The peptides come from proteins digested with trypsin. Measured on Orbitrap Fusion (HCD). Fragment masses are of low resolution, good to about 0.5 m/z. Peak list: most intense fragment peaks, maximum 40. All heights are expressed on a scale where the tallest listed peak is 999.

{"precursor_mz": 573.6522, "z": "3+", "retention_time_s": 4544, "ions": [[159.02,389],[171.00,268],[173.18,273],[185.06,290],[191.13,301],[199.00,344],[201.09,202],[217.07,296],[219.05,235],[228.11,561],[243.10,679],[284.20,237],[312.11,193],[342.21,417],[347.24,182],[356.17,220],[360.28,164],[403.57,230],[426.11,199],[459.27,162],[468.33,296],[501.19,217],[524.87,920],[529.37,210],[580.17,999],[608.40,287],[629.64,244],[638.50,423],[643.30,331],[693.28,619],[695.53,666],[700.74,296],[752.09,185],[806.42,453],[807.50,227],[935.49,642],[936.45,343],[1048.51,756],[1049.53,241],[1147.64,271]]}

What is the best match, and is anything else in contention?
ESINQVIELLGYKGR, almost certain

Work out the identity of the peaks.
y3 = 360.28 | y5 = 580.17 | y6 = 693.28 | y6++ = 347.24 | y7 = 806.42 | y7++ = 403.57 | y8 = 935.49 | y8++ = 468.33 | y9 = 1048.51 | y9++ = 524.87 | y10 = 1147.64 | y11++ = 638.50 | y12++ = 695.53 | y13++ = 752.09 | b2 = 217.07 | y3-H2O = 342.21 | y8-H2O++ = 459.27 | b2-H2O = 199.00 | b3-H2O = 312.11 | a6 = 643.30 | b4-H2O or y11+++ = 426.11 | y7 isotope = 807.50 | y8 isotope = 936.45 | y9 isotope = 1049.53

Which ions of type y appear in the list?
y3, y5, y6, y7, y8, y9, y10, y11, y12 and y13.

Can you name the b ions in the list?
b2.

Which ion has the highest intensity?
m/z 580.17 is labelled y5, which refers to the last 5 residues (GYKGR), charge 1+.